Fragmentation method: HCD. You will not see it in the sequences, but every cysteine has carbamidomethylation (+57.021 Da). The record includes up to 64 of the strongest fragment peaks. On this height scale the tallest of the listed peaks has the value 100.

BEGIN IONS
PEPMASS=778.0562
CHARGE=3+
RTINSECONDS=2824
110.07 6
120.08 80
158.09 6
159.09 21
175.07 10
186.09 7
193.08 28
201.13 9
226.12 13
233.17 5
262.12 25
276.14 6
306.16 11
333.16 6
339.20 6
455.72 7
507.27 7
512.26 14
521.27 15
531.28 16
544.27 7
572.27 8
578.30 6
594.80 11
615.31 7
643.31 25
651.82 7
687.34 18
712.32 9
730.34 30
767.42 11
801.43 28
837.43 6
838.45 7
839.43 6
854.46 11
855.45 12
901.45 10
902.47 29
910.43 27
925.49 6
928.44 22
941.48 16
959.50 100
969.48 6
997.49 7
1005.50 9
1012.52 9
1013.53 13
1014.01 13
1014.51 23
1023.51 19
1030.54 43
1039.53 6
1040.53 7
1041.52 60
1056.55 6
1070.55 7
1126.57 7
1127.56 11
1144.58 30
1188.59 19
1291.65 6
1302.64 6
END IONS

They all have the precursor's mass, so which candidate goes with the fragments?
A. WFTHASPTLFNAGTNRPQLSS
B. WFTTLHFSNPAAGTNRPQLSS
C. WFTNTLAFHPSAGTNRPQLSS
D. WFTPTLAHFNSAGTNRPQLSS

It's A: WFTHASPTLFNAGTNRPQLSS. Per candidate, the matched b and y ions number 22 for A, 13 for B, 13 for C and 13 for D.

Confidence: 99%
Assignments: immonium H = 110.07, immonium F = 120.08, internal NA-CO = 158.09, immonium W = 159.09, y2-H2O = 175.07, internal NA = 186.09, y2 = 193.08, internal LS = 201.13, internal PQ = 226.12, internal FN = 262.12, internal FNA = 333.16, internal PQL = 339.20, b8-H2O++ = 455.72, b9-H2O++ = 512.26, b9++ = 521.27, y5 = 531.28, b4 = 572.27, b10++ = 594.80, a5 = 615.31, b5 = 643.31, b11++ = 651.82, b12++ = 687.34, b6-H2O = 712.32, b6 = 730.34, y7 = 801.43, b16++ = 901.45, y8 = 902.47, b8-H2O = 910.43, b8 = 928.44, y9-H2O = 941.48, y9 = 959.50, b18-NH3++ = 1005.50, y10-H2O = 1012.52, a9 = 1013.53, b18++ = 1014.01, b18++ 13C = 1014.51, b9-H2O = 1023.51, y10 = 1030.54, b9 = 1041.52, b19++ = 1070.55, y11-H2O = 1126.57, y11-NH3 = 1127.56, y11 = 1144.58, b10 = 1188.59, y12 = 1291.65, b11 = 1302.64